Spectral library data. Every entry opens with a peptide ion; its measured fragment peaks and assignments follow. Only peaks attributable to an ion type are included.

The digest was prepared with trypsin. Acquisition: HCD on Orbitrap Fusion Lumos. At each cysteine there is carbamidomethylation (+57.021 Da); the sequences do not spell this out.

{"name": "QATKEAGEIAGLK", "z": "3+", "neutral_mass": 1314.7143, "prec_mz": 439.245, "ions": [[101.071, 8.3, "a1"], [102.055, 19.3, "immonium E"], [129.103, 100.0, "y1-H2O"], [130.087, 30.5, "y1-NH3"], [147.113, 46.7, "y1"], [159.113, 10.8, "y3²⁺"], [242.151, 7.2, "internal IAG"], [260.198, 7.8, "y2"], [270.644, 6.8, "b5-H2O²⁺"], [306.162, 6.9, "b6-H2O²⁺"], [317.220, 24.5, "y3"], [388.257, 59.5, "y4"], [433.244, 40.8, "prec-H2O³⁺"], [455.741, 7.2, "b9-H2O²⁺"], [501.341, 27.9, "y5"], [541.264, 16.1, "b5-NH3"], [612.306, 9.6, "b6-NH3"], [630.384, 7.3, "y6"], [668.338, 6.7, "b7-H2O"], [669.326, 8.1, "b7-NH3"], [687.406, 23.8, "y7"], [758.443, 12.9, "y8"], [798.367, 12.0, "b8-NH3"], [887.484, 10.5, "y9"]]}
Match probability: 0.99

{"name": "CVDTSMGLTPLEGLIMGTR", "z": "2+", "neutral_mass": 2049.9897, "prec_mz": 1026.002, "ions": [[133.043, 8.0, "a1"], [175.119, 12.6, "y1"], [183.150, 3.2, "internal PL-CO"], [187.145, 4.3, "internal LT-CO"], [197.129, 4.5, "internal LT-H2O"], [211.144, 3.5, "internal PL"], [215.140, 4.1, "internal LT"], [217.082, 4.2, "internal DT"], [232.112, 36.5, "a2"], [260.107, 20.0, "b2"], [333.189, 13.4, "y3"], [340.188, 2.6, "internal PLE"], [375.135, 22.8, "b3"], [458.173, 5.0, "b4-H2O"], [464.229, 13.0, "y4"], [476.182, 9.0, "b4"], [545.205, 8.5, "b5-H2O"], [563.214, 4.1, "b5"], [577.314, 8.2, "y5"], [676.246, 3.8, "b6-H2O"], [733.266, 3.8, "b7-H2O"], [747.421, 17.7, "y7"], [751.278, 4.1, "b7"], [846.350, 2.7, "b8-H2O"], [864.361, 3.8, "b8"], [876.465, 5.3, "y8"], [947.399, 3.4, "b9-H2O"], [965.407, 4.3, "b9"], [989.550, 3.8, "y9"], [1086.600, 100.0, "y10"], [1187.648, 48.5, "y11"], [1300.725, 11.6, "y12"], [1357.754, 39.9, "y13"], [1488.795, 12.2, "y14"], [1575.825, 5.8, "y15"], [1576.828, 9.6, "y15 iso1"], [1676.881, 2.7, "y16"], [1791.898, 3.3, "y17"]]}
Match probability: 0.99